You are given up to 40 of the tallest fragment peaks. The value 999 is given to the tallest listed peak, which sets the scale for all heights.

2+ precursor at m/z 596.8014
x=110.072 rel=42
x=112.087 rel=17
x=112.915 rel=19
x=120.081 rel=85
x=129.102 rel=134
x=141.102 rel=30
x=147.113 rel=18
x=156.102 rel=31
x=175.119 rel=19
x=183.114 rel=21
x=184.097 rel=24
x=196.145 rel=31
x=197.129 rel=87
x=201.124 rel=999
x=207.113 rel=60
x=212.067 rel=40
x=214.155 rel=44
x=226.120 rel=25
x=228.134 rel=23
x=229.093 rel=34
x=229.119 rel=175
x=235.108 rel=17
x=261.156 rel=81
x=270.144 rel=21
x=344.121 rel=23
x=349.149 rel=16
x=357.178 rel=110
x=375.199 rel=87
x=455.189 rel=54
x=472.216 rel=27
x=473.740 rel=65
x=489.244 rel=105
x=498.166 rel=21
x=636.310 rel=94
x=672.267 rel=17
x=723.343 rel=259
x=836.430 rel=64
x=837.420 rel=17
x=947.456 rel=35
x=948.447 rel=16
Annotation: 120.081 (imm. F), 129.102 (y1-H2O), 147.113 (y1), 201.124 (a2), 207.113 (internal-SF-CO), 229.093 (internal-NN), 229.119 (b2), 235.108 (internal-SF), 261.156 (y2), 349.149 (internal-SFN), 357.178 (b3), 375.199 (y3), 472.216 (y4-NH3), 473.740 (y8-H2O++), 489.244 (y4), 636.310 (y5), 723.343 (y6), 836.430 (y7), 837.420 (y7 iso1), 947.456 (y8-NH3), 948.447 (y8-NH3 iso1)
Peptide: DIQLSFNNNK (99%)
Mods: none; Calculated mass: 1191.5884 Da; Mass error: -0.1 ppm; Matched intensity: 81%; Protein match: Uncharacterized protein (A0A913XPN8); Organism: Exaiptasia diaphana; Residues the ladder does not order: D1-I2

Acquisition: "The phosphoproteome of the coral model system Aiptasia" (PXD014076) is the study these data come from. The sample was obtained from Exaiptasia diaphana. The sample: material: whole anemones; extract: TiO2 phosphopeptide enrichment after high pH fractionation. The sample was digested using trypsin. Fragment m/z values are singly charged equivalents where a charge could be assigned, and as recorded otherwise.